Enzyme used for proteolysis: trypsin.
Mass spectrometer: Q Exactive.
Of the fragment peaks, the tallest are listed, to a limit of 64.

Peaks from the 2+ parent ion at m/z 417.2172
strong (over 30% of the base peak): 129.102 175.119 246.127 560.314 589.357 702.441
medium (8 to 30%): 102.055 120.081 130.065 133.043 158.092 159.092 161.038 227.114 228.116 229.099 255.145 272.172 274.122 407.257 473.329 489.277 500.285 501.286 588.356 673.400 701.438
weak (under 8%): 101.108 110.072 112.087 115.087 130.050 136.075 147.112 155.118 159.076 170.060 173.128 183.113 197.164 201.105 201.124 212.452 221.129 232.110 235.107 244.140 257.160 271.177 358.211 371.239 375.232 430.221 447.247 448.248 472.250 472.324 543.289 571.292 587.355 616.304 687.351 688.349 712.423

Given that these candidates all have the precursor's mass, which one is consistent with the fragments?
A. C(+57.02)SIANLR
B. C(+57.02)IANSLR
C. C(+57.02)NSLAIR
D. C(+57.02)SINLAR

B fits best. Matches among the b and y ions: 2 for A, 6 for B, 3 for C and 2 for D.

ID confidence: very high
What each peak is:
112.087  imm(R-NH3)
133.043  a1
158.092  y1-NH3
173.128  SL-CO internal
175.119  y1
183.113  SL-H2O internal
201.124  SL internal
246.127  a2
271.177  y2-NH3
274.122  b2
358.211  y3-NH3
375.232  y3
472.250  y4-NH3
489.277  y4
543.289  y5-NH3
560.314  y5
673.400  y6